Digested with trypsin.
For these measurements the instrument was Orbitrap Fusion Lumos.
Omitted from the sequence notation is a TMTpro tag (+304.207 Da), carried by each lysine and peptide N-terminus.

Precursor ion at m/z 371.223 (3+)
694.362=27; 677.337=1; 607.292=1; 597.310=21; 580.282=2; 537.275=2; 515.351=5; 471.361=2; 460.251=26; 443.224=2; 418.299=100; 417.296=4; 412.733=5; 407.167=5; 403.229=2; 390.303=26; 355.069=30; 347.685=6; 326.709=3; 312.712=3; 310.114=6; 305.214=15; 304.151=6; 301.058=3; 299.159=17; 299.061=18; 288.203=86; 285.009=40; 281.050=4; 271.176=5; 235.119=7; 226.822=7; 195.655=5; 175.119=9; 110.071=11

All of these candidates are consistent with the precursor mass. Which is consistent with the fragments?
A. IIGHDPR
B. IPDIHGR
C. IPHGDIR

C, namely IPHGDIR.

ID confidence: 0.99
Fragment matches: {"110.071": "immonium H", "175.119": "y(1)", "235.119": "internal PH", "271.176": "y(2)-NH3", "288.203": "y(2)", "299.159": "y(5) 2+", "305.214": "whole tag", "310.114": "internal HGD", "326.709": "b(3) 2+", "347.685": "y(6) 2+", "390.303": "a(1)", "403.229": "y(3)", "407.167": "internal PHGD", "412.733": "b(5) 2+", "418.299": "b(1)", "443.224": "y(4)-NH3", "460.251": "y(4)", "515.351": "b(2)", "580.282": "y(5)-NH3", "597.310": "y(5)", "677.337": "y(6)-NH3", "694.362": "y(6)"}